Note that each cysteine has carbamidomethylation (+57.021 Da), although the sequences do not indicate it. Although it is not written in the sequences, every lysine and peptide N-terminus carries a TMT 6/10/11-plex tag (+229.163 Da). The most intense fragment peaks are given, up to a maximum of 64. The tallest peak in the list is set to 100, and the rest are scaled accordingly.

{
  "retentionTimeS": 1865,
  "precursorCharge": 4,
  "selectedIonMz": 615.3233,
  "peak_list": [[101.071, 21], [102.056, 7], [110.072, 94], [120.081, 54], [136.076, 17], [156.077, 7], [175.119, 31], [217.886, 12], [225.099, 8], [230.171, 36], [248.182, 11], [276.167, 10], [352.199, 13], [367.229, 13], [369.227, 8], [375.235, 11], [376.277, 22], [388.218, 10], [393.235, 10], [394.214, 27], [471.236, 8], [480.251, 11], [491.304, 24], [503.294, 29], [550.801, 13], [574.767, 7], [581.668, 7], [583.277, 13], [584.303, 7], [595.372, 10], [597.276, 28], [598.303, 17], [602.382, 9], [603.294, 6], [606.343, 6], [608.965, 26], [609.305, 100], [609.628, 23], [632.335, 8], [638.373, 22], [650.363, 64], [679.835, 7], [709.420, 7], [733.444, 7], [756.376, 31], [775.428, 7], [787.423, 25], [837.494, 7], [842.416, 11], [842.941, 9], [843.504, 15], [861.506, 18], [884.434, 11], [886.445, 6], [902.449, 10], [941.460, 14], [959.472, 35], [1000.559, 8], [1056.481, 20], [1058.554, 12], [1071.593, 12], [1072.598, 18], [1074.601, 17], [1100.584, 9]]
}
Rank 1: HLQTYGEHYPLDHFDK
How sure: 99%
Next best: none
Mods: only the fixed ones
Molecular formula: C108[13C]8H166N26[15N]2O31
Theoretical neutral mass: 2457.2483 Da
Precursor error: +6.4 ppm
Cleavages seen: 9 of 15
Species: Rattus norvegicus
Neutral mass: 2457.264 Da
Order not fixed by the main ion series: L2-T4, Y5-E7, P10-D12
Annotation:
mz,ion
376.277,y1+
491.304,y2+
638.373,y3+
775.428,y4+
388.218,y4++
1100.584,y7+
550.801,y7++
632.335,y8++
367.229,b1+
709.420,b4+
1058.554,b7+
598.303,b8++
679.835,b9++
842.416,b12++
756.376,y10-H2O++
902.449,b13-NH3++
101.071,immonium Q
102.056,immonium E
110.072,immonium H
120.081,immonium F
136.076,immonium Y
230.171,intact tag
Probably mixed in: YLLNQPPR/2 at m/z 615.37, with y1+ 175.119, y3+ 369.227, b4+ 733.444, y7+ 837.494, b5+ 861.506

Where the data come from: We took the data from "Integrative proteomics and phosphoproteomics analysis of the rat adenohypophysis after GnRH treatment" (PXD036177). Sample source (organism): Rattus norvegicus. Experimental condition: material: adenohypophysis; multiplexed conditions: negative control and GnRH (gonadorelin) treated. The sample was digested using trypsin. Mass spectrometer Q Exactive HF, fragmentation HCD.